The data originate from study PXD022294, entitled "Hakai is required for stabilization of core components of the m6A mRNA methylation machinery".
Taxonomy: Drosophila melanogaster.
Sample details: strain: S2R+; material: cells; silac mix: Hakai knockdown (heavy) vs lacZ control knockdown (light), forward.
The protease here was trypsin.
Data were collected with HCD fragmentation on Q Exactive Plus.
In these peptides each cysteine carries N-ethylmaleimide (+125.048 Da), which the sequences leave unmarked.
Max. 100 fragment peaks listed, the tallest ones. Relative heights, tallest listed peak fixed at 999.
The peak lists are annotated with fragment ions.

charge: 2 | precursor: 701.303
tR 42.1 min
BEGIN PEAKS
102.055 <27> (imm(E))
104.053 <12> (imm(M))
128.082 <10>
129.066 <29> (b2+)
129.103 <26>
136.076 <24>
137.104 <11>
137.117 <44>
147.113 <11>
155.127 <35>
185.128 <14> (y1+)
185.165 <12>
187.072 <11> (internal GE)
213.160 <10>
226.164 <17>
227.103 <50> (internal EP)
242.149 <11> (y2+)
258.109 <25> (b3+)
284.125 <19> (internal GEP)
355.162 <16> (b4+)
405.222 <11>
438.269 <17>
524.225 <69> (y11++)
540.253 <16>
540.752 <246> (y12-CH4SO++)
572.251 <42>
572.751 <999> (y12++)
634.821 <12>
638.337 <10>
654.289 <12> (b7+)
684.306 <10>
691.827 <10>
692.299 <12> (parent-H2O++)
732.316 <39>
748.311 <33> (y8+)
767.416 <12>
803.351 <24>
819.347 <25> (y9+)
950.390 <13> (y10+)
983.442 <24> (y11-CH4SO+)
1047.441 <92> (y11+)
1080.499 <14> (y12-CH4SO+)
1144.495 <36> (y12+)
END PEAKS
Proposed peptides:
1. AGEPPMAGGGM[Oxidation]GMGR[Label:13C(6)15N(4)] | 0.45
2. AGEPPMAGGGMGM[Oxidation]GR[Label:13C(6)15N(4)] | 0.40
3. AGEPPM[Oxidation]AGGGMGMGR[Label:13C(6)15N(4)] | 0.10
The doubt is over which residue is modified.
Source protein: T-complex protein 1 subunit eta (CCT7, Q9VHL2) | Residues: 524-538